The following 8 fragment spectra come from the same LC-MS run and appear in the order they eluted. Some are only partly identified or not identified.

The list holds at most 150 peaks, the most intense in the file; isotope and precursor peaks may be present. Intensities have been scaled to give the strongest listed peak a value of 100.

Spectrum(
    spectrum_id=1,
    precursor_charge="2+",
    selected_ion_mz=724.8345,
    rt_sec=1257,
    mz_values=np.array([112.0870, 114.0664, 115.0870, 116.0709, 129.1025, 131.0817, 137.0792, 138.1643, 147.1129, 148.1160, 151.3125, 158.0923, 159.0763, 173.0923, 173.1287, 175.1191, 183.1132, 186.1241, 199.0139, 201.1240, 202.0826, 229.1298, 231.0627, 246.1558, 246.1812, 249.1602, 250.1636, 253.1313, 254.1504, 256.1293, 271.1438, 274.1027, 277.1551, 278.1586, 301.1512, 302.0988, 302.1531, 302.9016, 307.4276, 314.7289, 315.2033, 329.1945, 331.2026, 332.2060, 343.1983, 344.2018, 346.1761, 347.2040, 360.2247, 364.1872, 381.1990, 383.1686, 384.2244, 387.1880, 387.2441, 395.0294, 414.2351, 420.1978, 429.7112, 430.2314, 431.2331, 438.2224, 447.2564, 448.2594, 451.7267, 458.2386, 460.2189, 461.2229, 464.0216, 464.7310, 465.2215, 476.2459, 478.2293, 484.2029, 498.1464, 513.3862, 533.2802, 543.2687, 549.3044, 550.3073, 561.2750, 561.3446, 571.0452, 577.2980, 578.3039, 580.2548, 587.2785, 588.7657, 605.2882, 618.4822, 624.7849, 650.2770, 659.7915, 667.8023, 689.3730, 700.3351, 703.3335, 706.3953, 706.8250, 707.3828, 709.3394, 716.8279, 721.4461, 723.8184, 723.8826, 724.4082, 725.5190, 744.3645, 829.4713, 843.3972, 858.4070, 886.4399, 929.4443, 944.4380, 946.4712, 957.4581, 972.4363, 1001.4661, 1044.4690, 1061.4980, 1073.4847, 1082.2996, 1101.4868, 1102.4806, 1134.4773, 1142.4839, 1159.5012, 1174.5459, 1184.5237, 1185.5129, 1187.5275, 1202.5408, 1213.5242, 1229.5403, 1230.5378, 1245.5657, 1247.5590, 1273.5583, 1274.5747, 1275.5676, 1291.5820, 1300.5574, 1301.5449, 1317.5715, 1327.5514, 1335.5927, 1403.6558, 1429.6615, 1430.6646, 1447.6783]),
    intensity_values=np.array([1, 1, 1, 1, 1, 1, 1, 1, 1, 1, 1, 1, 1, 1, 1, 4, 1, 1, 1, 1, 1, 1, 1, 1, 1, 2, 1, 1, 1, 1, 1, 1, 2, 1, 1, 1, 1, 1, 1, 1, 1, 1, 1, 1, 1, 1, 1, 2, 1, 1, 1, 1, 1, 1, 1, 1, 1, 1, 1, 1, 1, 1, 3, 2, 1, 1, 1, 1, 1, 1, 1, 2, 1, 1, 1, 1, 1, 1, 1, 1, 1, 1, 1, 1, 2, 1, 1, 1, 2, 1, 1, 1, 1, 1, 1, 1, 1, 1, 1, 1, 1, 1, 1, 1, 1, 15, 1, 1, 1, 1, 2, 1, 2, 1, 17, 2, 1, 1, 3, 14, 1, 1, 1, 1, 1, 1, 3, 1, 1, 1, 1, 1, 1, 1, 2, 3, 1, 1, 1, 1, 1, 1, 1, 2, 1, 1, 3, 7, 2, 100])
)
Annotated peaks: 175.1191 (y1 +R); 246.1558 (y2 +A); 347.2040 (y3 +T); 476.2459 (y4 +E); 605.2882 (y5 +E); 381.1990 (y6 2+ +R); 438.2224 (y7 2+ +N); 946.4712 (y8 +A); 1061.4980 (y9 +D); 588.7657 (y10 2+ +D); 1247.5590 (y11 +A); 667.8023 (y12 2+ +S); 201.1240 (b2 +LS); 387.1880 (b4 +AD); 843.3972 (b8); 972.4363 (b9 +E); 1101.4868 (b10 +E); 1273.5583 (b12 +TA); 158.0923 (y1-NH3); 229.1298 (y2-NH3); 329.1945 (y3-H2O); 458.2386 (y4-H2O); 587.2785 (y5-H2O); 744.3645 (y6-NH3); 858.4070 (y7-NH3); 429.7112 (y7-NH3 2+); 929.4443 (y8-NH3); 464.7310 (y8-H2O 2+); 465.2215 (y8-NH3 2+); 1044.4690 (y9-NH3); 1159.5012 (y10-NH3); 580.2548 (y10-NH3 2+); 1230.5378 (y11-NH3); 1317.5715 (y12-NH3); 183.1132 (b2-H2O); 254.1504 (b3-H2O); 484.2029 (b5-H2O); 1184.5237 (b11-H2O); 1185.5129 (b11-NH3); 173.1287 (a2); 944.4380 (a9); 1073.4847 (a10); 1245.5657 (a12); 1447.6783 (prec); 274.1027 (internal SAD); 302.0988 (internal ADD); 112.0870 (immonium R-NH3); 1102.4806 (b10 M+1)
Peptide matches: {"LSADDANREETAR with an M+1 precursor": "90%"}
Monoisotopic mass: 1446.6699 Da; Explained intensity: 70%; Source protein: Glutamyl-tRNA(Gln) amidotransferase subunit C (gatC, A0A0B7GSW9)

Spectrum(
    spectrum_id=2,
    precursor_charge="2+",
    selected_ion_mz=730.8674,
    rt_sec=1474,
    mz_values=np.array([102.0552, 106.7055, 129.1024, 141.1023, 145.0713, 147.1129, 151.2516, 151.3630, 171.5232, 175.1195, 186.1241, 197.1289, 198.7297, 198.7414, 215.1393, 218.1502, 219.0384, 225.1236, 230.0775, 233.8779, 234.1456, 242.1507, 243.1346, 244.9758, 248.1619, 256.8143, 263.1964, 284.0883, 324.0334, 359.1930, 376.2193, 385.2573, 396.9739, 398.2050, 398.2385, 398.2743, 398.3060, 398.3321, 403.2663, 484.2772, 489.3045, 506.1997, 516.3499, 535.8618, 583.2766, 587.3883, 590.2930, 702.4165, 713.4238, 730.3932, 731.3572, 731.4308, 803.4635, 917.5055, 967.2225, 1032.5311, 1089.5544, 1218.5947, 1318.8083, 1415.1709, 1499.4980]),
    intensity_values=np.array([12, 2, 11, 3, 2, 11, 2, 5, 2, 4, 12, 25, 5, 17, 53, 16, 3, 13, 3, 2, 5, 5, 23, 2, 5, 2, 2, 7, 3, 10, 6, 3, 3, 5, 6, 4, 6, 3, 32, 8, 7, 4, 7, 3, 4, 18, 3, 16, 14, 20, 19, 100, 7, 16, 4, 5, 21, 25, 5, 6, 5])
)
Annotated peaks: 147.1129 (y1 +K); 218.1502 (y2 +A); 403.2663 (y3 +K[Carbamidomethyl]); 516.3499 (y4 +I); 587.3883 (y5 +A); 702.4165 (y6 +D); 803.4635 (y7 +T); 917.5055 (y8 +N); 1032.5311 (y9 +D); 1089.5544 (y10 +G); 1218.5947 (y11 +E); 243.1346 (b2 +EL); 129.1024 (y1-H2O); 385.2573 (y3-H2O); 225.1236 (b2-H2O); 102.0552 (a1); 215.1393 (a2); 230.0775 (internal DN)
Peptide matches: {"ELEGDNTDAIK[Carbamidomethyl]AK": "90%"}
Monoisotopic mass: 1459.7155 Da; Explained intensity: 45%; Source protein: Chaperone protein DnaK (dnaK, A0A0B7GVT9)

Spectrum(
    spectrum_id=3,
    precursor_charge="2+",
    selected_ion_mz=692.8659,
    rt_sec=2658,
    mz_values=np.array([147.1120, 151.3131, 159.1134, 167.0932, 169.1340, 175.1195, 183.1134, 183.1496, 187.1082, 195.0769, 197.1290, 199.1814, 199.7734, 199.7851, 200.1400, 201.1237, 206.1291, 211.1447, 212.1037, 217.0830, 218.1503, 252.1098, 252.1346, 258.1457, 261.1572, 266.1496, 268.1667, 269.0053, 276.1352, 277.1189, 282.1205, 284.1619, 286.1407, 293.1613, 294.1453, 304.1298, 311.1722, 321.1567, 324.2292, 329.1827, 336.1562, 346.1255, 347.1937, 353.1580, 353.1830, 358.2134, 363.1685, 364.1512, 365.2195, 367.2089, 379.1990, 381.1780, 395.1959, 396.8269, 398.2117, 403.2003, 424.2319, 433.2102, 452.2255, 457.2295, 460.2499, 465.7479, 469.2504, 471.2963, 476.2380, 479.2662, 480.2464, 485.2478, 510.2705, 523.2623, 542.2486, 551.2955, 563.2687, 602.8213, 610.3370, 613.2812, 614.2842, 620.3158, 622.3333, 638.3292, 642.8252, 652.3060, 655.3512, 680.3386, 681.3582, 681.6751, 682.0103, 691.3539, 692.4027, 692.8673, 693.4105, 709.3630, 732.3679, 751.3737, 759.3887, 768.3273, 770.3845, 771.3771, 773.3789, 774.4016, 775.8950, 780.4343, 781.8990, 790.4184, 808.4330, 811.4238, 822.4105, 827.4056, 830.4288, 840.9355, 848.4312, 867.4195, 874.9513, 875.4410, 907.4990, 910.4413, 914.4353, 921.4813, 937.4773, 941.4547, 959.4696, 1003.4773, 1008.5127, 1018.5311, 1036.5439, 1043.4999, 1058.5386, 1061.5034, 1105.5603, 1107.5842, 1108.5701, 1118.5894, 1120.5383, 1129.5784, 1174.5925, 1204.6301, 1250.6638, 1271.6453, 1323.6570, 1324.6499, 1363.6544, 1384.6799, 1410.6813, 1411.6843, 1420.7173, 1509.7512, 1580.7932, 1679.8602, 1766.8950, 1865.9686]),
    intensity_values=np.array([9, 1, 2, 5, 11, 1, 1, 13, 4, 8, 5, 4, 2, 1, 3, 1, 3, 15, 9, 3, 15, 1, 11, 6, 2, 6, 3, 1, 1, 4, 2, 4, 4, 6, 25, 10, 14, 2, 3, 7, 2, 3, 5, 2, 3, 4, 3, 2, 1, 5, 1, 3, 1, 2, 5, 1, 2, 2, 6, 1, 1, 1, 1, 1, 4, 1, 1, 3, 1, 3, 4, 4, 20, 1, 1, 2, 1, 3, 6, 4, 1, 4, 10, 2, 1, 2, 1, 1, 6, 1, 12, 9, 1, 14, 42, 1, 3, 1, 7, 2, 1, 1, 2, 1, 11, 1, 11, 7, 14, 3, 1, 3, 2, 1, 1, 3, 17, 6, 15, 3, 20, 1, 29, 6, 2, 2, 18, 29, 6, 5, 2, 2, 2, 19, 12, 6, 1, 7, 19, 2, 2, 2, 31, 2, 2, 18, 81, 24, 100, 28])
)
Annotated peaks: 147.1120 (y1 +K); 261.1572 (y2 +N); 398.2117 (y3 +H); 485.2478 (y4 +S); 655.3512 (y6 +GL); 770.3845 (y7 +N[Deamidated]); 827.4056 (y8 +G); 914.4353 (y9 +S); 1061.5034 (y10 +F); 1174.5925 (y11 +I); 1271.6453 (y12 +P); 211.1447 (b2 +LP); 324.2292 (b3 +I); 471.2963 (b4 +F); 638.3292 (y6-NH3); 1043.4999 (y10-H2O); 183.1496 (a2); 692.8673 (prec 2+)
Peptide matches: {"LPIFSGN[Deamidated]GLSHNK": "90%"}
Monoisotopic mass: 1383.7147 Da; Explained intensity: 14%; Source protein: V-type ATP synthase beta chain (atpB, A0A0B7GQB5)

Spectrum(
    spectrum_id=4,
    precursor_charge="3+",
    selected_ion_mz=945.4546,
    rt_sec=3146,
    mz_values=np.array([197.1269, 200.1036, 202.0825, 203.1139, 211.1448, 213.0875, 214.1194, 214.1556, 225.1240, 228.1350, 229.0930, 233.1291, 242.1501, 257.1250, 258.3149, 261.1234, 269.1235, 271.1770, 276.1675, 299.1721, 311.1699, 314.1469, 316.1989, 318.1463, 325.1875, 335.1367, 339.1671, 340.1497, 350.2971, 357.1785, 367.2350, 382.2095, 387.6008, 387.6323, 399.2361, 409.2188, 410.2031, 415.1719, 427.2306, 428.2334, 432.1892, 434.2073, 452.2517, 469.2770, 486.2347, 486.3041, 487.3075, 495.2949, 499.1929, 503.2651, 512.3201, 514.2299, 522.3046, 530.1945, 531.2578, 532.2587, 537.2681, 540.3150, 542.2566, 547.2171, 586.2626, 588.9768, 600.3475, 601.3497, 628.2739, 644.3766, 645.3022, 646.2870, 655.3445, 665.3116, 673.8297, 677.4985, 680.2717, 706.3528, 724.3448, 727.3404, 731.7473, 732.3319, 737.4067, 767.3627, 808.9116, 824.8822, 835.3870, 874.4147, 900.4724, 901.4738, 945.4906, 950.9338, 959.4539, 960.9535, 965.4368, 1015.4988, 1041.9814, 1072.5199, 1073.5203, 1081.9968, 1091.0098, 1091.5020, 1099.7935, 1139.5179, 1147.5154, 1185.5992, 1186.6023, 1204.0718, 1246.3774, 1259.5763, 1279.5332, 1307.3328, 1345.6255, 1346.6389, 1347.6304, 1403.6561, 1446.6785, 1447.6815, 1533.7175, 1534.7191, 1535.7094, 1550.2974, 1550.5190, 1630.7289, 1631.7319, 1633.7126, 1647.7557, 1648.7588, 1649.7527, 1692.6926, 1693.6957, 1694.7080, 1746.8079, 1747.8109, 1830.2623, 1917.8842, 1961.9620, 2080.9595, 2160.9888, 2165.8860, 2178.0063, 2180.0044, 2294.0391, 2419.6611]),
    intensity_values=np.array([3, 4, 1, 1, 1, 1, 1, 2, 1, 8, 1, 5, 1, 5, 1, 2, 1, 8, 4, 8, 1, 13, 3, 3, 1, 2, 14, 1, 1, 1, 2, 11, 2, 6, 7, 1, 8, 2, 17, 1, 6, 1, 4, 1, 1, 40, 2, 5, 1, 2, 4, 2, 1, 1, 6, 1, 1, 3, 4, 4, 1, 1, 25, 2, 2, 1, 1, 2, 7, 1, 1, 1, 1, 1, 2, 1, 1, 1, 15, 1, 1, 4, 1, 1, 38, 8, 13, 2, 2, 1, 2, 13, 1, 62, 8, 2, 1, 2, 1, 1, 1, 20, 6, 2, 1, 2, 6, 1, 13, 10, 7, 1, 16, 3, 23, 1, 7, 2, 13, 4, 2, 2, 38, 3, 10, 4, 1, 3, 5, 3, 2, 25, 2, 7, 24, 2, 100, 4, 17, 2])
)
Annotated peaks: 1403.6561 (y12); 1917.8842 (y17); 959.4539 (y17 2+); 2294.0391 (y20 +FDN); 1147.5154 (y20 2+); 1204.0718 (y21 2+ +I); 229.0930 (b2 +NN); 427.2306 (b4 +VV); 540.3150 (b5 +I); 486.2347 (y8-H2O 2+); 950.9338 (y17-NH3 2+); 409.2188 (b4-H2O); 410.2031 (b4-NH3); 522.3046 (b5-H2O); 399.2361 (a4); 512.3201 (a5); 428.2334 (b4 M+1)
Peptide matches: {"NNVVIFDNTIQGDRSGNFNYDFGVK with an M+1 precursor": "25%"}

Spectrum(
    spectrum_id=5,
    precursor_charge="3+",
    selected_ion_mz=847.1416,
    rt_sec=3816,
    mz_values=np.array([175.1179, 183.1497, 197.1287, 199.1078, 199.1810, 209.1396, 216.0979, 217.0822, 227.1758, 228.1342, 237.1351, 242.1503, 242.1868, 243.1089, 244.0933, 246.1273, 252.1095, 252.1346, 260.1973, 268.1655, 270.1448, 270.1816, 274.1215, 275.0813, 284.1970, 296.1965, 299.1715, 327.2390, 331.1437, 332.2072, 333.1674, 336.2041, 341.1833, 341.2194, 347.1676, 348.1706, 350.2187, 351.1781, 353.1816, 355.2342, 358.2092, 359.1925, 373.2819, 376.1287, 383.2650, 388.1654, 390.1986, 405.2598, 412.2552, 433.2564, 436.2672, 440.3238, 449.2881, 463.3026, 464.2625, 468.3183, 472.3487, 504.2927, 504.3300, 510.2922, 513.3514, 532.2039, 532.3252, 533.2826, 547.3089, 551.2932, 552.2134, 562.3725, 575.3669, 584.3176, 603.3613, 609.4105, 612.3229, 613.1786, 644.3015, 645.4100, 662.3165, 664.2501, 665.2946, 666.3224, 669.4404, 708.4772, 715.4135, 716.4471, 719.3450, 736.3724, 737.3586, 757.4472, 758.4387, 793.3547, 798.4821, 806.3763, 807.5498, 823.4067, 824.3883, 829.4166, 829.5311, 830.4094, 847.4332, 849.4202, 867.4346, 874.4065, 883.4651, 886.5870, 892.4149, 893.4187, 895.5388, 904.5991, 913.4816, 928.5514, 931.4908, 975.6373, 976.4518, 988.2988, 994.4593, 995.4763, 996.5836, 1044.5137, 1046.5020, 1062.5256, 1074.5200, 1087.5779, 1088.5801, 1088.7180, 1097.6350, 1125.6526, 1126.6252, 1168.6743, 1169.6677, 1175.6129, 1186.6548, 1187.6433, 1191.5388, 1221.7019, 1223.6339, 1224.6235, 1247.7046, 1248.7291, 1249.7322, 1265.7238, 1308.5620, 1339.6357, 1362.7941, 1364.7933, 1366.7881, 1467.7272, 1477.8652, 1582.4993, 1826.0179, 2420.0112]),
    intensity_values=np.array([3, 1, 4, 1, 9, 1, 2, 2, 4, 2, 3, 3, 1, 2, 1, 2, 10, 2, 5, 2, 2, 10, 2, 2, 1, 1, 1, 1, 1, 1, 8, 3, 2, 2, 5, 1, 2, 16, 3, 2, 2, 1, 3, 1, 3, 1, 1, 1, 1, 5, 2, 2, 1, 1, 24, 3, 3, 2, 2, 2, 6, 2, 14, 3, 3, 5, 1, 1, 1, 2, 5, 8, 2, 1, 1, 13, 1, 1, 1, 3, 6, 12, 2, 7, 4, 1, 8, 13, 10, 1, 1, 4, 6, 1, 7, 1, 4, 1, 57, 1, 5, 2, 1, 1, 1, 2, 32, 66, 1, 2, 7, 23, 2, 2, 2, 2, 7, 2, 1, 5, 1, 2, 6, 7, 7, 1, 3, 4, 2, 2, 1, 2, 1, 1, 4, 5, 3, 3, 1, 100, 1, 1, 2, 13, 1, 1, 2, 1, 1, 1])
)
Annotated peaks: 175.1179 (y1 +R); 513.3514 (y4 +PIK); 669.4404 (y6 +GV); 798.4821 (y7 +E); 895.5388 (y8 +P); 996.5836 (y9 +T); 1097.6350 (y10 +T); 1168.6743 (y11 +A); 1265.7238 (y12 +P); 1364.7933 (y13 +V); 1477.8652 (y14 +I); 270.1816 (b2 +[Acetyl]-VK); 383.2650 (b3 +L); 715.4135 (b6 +QGF); 358.2092 (b6 2+); 931.4908 (b8 +TD); 1062.5256 (b9 +M); 1175.6129 (b10 +I); 1247.7046 (y12-H2O); 1126.6252 (y21-H2O 2+); 913.4816 (b8-H2O); 1044.5137 (b9-H2O); 242.1868 (a2); 252.1346 (internal PAT-H2O); 268.1655 (internal VPA); 270.1448 (internal PAT); 299.1715 (internal LQG); 1169.6677 (y11 M+1)
Peptide matches: {"[Acetyl]-VKLQGFTDMIVPATTPEGVPIKR": "60%", "VK[Acetyl]LQGFTDMIVPATTPEGVPIKR": "30%"}
These differ only in where the modification sits.
Source protein: Leucine-rich repeat domain-containing protein (FUT82_03380, A0A0B7GWD2)

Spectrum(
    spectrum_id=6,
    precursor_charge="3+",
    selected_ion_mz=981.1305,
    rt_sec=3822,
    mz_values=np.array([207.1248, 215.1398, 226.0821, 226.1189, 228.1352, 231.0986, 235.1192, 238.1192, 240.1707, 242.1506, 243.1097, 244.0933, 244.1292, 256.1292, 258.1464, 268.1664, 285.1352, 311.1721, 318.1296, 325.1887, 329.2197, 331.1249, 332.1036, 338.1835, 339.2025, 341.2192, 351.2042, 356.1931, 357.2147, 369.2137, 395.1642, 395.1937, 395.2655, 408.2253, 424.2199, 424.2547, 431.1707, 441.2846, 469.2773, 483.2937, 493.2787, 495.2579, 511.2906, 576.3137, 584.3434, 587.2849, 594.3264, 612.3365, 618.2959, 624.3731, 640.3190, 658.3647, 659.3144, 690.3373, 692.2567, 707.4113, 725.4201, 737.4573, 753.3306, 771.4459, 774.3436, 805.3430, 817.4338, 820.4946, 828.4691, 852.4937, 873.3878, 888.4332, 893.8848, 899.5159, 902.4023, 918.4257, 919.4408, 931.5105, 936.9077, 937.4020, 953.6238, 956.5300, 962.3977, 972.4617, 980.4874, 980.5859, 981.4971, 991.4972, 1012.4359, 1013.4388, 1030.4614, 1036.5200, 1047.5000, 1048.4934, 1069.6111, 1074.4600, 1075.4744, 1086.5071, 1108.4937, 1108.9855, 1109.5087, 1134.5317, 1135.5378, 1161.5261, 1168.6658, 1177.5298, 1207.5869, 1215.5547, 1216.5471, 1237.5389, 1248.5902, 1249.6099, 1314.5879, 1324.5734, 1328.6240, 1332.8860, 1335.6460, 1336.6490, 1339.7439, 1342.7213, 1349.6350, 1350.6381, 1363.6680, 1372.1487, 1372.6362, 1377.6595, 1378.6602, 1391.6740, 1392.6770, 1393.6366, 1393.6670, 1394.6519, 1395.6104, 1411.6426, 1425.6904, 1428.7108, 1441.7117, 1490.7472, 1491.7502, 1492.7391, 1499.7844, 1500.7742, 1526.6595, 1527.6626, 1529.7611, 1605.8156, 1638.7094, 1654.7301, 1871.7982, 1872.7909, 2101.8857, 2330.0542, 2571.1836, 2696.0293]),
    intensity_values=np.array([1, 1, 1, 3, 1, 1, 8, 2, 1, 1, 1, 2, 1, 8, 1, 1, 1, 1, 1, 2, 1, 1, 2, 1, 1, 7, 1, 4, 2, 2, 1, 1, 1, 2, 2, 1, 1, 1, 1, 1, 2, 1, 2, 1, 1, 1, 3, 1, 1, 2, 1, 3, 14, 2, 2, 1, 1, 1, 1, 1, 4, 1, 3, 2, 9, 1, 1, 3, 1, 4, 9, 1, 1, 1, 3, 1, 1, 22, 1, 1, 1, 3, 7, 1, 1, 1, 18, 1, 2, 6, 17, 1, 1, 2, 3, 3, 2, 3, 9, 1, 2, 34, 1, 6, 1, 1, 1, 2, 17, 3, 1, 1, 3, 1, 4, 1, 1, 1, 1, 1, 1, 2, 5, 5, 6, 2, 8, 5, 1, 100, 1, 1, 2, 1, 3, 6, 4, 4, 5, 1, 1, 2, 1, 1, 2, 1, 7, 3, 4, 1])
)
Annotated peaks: 338.1835 (y2 +YR); 659.3144 (y5 +SYA); 774.3436 (y6 +D); 902.4023 (y7 +Q); 1030.4614 (y8 +Q); 1177.5298 (y9 +F); 1314.5879 (y10 +H); 1411.6426 (y11 +P); 1526.6595 (y12 +D); 1654.7301 (y13 +Q); 936.9077 (y15 2+ +SM); 1108.4937 (y18 2+ +LTE); 256.1292 (b3 +TPG); 369.2137 (b4 +I); 612.3365 (b7 +GSV); 725.4201 (b8 +L); 1529.7611 (b15); 1013.4388 (y8-NH3); 1393.6366 (y11-H2O); 238.1192 (b3-H2O); 351.2042 (b4-H2O); 408.2253 (b5-H2O); 495.2579 (b6-H2O); 594.3264 (b7-H2O); 707.4113 (b8-H2O); 820.4946 (b9-H2O); 228.1352 (a3); 341.2192 (a4); 584.3434 (a7); 207.1248 (internal PH-CO); 215.1398 (internal LT); 226.1189 (internal GSV-H2O); 231.0986 (internal TE); 235.1192 (internal PH); 244.0933 (internal QD); 244.1292 (internal GSV); 258.1464 (internal IGS); 268.1664 (internal PGI); 285.1352 (internal HF); 318.1296 (internal TES); 325.1887 (internal PGIG); 331.1249 (internal QDS); 357.2147 (internal IGSV); 511.2906 (internal PGIGSV); 753.3306 (internal PHFQQD); 937.4020 (y15 2+ M+1); 1108.9855 (y18 2+ M+1); 1394.6519 (y11-H2O M+1); 1527.6626 (y12 M+1)
Peptide matches: {"TPGIGSVLLTESMQDPHFQQDSYAYR with an M+1 precursor": "85%"}
Monoisotopic mass: 2939.3760 Da; Explained intensity: 53%; Source protein: Uncharacterized protein (FUT82_05430, A0A0B7GX56)

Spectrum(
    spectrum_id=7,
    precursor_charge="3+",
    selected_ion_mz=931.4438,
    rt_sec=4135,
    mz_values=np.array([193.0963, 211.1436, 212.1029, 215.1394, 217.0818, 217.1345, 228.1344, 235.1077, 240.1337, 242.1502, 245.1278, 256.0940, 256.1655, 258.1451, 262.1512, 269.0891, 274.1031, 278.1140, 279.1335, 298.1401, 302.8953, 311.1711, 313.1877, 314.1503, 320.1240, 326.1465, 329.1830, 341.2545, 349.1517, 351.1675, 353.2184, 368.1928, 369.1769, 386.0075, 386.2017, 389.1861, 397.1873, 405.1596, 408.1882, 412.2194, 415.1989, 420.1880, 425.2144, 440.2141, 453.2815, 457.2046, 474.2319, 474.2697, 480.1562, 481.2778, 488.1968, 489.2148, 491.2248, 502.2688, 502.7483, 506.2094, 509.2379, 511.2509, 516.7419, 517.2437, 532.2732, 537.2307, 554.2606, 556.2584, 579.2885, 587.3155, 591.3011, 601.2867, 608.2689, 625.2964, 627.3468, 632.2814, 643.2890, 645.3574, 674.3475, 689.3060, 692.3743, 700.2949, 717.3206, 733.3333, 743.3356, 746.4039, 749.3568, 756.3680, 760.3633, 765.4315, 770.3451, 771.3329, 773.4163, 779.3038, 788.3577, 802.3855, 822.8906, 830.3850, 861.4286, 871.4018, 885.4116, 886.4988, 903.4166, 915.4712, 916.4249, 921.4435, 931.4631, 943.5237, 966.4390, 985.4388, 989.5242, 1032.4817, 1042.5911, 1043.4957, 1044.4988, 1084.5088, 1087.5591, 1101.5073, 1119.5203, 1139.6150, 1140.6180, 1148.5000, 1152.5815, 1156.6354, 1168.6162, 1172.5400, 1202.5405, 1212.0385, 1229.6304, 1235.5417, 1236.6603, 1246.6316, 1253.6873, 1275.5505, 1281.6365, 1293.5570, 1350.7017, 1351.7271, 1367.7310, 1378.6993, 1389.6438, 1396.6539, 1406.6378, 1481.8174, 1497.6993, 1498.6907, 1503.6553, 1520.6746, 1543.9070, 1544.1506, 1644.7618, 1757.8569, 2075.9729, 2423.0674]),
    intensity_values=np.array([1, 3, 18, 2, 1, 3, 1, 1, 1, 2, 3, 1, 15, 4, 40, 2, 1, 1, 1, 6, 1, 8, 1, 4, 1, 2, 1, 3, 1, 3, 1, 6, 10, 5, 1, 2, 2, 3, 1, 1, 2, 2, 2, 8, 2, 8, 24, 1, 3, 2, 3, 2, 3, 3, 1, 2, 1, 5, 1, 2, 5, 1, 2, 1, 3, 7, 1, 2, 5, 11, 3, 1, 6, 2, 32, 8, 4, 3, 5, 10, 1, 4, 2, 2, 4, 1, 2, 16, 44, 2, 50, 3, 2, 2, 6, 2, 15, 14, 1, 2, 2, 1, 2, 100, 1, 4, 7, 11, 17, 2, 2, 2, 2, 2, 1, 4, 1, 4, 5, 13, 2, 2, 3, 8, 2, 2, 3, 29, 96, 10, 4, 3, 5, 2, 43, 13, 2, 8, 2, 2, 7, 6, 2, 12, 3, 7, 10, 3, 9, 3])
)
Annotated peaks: 532.2732 (y4); 645.3574 (y5 +I); 746.4039 (y6 +T); 861.4286 (y7 +D); 989.5242 (y8 +K); 1152.5815 (y9 +Y); 1281.6365 (y10 +E); 1396.6539 (y11 +D); 1497.6993 (y12 +T); 749.3568 (y12 2+); 1644.7618 (y13 +F); 822.8906 (y13 2+); 1757.8569 (y14 +L); 2423.0674 (y20); 1212.0385 (y20 2+); 256.1655 (b3 +IAA); 258.1451 (y2-NH3); 386.2017 (y3-NH3); 627.3468 (y5-H2O); 1498.6907 (y12 M+1)
Peptide matches: {"IAAIGEC[Carbamidomethyl]GFDLFTDEYKDTIEQQK with an M+1 precursor": "90%"}
Monoisotopic mass: 2790.3058 Da; Explained intensity: 10%; Source protein: Hydrolase, TatD family (FUT82_00930, A0A0B7GWD9)

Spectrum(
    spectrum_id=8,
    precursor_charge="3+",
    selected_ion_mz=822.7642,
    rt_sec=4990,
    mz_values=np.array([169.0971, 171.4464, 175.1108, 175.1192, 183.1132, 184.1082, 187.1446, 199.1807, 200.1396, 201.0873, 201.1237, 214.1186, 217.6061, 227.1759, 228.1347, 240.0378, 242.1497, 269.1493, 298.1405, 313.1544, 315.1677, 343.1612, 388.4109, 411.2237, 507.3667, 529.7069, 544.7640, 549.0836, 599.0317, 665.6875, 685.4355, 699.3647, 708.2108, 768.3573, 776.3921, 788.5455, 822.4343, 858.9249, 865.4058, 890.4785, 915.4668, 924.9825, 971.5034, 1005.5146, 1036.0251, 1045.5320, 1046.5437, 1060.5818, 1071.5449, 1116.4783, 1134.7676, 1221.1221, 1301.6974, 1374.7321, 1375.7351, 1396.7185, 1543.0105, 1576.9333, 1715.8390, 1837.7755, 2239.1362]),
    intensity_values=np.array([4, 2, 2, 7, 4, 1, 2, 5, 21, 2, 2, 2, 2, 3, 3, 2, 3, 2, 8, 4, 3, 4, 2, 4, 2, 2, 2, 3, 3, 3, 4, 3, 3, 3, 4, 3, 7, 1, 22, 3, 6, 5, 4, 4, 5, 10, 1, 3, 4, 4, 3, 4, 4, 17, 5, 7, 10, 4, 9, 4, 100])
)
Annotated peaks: 175.1192 (y1 +R); 685.4355 (y6); 1374.7321 (y12); 1715.8390 (y15 +GFD[Cation:Na]); 971.5034 (y17 2+ +II); 1036.0251 (y18 2+ +E); 1071.5449 (y19 2+ +A); 2239.1362 (y20 +P); 228.1347 (b2 +NI); 200.1396 (a2); 169.0971 (internal PA); 199.1807 (internal II-CO); 201.0873 (internal AE); 227.1759 (internal II); 298.1405 (internal PAE); 343.1612 (internal DNL); 411.2237 (internal IPAE); 1375.7351 (y12 M+1)
Peptide matches: {"NIPAEIIGFDPDNLYSGILINR + a sodium ion in place of a proton (+21.982 Da) (site open)": "40%"}

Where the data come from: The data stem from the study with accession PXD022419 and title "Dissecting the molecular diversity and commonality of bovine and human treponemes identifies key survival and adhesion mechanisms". Recorded for this sample: organism: Treponema phagedenis; material: cell pellet. The proteins had been digested by trypsin. Data acquired on Q Exactive.